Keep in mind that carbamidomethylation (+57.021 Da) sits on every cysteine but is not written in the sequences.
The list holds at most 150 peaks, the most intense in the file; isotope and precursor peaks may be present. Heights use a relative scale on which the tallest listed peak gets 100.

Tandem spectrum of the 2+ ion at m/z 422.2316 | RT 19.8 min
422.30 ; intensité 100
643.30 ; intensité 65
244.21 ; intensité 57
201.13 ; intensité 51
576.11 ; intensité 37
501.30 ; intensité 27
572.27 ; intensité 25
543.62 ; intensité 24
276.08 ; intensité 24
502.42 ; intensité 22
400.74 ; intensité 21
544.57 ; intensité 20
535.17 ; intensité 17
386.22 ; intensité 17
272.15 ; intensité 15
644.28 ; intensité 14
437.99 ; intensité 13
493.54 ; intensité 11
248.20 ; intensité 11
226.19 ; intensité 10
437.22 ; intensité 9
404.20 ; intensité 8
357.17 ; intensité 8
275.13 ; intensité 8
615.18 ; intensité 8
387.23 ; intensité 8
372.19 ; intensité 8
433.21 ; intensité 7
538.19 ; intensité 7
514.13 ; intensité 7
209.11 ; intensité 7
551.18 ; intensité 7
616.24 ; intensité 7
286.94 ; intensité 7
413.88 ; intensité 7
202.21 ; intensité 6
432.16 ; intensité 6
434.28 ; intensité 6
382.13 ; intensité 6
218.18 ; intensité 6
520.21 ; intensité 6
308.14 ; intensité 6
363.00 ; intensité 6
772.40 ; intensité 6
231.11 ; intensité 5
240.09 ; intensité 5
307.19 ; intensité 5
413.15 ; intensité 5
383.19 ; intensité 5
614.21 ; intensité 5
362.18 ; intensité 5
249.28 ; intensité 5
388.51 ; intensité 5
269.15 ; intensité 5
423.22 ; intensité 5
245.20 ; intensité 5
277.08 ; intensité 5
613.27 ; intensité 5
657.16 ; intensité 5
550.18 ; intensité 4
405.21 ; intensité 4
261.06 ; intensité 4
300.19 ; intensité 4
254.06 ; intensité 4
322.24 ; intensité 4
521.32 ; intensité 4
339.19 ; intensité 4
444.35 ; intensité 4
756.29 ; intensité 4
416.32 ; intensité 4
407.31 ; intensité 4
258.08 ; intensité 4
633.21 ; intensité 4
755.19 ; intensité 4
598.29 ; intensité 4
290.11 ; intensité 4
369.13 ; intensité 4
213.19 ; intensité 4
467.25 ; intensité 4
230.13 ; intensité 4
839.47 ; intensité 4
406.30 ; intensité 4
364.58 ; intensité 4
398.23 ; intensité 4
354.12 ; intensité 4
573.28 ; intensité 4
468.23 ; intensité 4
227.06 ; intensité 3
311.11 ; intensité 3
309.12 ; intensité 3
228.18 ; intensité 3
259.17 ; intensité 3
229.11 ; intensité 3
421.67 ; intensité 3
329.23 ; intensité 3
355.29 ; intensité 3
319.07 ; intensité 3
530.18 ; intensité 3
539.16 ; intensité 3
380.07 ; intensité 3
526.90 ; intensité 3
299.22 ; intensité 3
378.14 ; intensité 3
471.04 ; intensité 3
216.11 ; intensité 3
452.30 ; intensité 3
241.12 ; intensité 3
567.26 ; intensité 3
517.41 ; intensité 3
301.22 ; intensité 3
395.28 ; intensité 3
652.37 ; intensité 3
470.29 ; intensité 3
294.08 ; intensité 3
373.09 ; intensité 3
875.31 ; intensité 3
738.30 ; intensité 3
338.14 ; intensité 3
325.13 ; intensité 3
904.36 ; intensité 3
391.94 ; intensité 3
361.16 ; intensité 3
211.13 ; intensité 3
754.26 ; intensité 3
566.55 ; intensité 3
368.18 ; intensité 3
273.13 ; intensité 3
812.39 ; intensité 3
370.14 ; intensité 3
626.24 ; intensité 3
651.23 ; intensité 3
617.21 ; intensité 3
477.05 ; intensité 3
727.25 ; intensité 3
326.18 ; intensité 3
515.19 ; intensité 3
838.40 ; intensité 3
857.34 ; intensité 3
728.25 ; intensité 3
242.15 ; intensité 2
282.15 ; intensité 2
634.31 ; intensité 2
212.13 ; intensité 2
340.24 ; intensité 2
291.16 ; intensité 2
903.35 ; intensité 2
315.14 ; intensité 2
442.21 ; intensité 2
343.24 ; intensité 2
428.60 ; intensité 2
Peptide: AEAAGSLPK (99%)
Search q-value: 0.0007 | From protein: Putative aliphatic sulfonates transport permease protein SsuC (ssuC, P40401) | Species: Bacillus subtilis | Order taken from the database: G5-S6, P8-K9
Peak assignments:
* 244.21 = y2
* 357.17 = y3
* 501.30 = y5
* 572.27 = y6
* 286.94 = y6^2
* 643.30 = y7
* 772.40 = y8
* 201.13 = b2
* 272.15 = b3
* 343.24 = b4
* 226.19 = y2-H2O
* 325.13 = b4-H2O
* 382.13 = b5-H2O
* 372.19 = a5
* 573.28 = y6 M+1
* 644.28 = y7 M+1

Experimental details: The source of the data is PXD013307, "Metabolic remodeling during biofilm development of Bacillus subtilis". Organism: Bacillus subtilis subsp. subtilis NCIB 3610 = ATCC 6051 = DSM 10. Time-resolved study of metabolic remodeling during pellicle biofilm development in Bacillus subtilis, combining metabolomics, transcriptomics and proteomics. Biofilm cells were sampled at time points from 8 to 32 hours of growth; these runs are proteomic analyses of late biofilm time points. The sample: strain: NCIB 3610; material: pellicle biofilm cells; time: 32 h. For digestion, trypsin was used. Peptides were fragmented with HCD. Fragments were measured at unit resolution, so match them within 0.5 m/z.